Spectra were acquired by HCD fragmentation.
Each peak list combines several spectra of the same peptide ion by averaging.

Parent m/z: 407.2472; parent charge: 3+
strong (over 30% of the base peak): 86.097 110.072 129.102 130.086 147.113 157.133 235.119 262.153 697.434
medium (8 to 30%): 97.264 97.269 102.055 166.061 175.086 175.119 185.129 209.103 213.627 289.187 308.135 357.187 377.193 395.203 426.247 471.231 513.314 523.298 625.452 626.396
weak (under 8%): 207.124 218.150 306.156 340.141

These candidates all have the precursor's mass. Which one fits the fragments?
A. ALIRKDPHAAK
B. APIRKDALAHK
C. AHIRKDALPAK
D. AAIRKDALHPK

Option A.

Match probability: 0.99
Peak identities:
| m/z | ion |
|---|---|
| 86.097 | imm L/I |
| 110.072 | imm H |
| 129.102 | y1-H2O |
| 130.086 | y1-NH3 |
| 147.113 | y1 |
| 157.133 | a2 |
| 185.129 | b2 |
| 207.124 | internal-PH-CO |
| 209.103 | internal-HA |
| 213.627 | y4²⁺ |
| 218.150 | y2 |
| 235.119 | internal-PH |
| 262.153 | y5²⁺ |
| 289.187 | y3 |
| 306.156 | internal-PHA |
| 377.193 | internal-PHAA |
| 426.247 | y4 |
| 513.314 | internal-IRKD |
| 523.298 | y5 |
| 697.434 | b6 |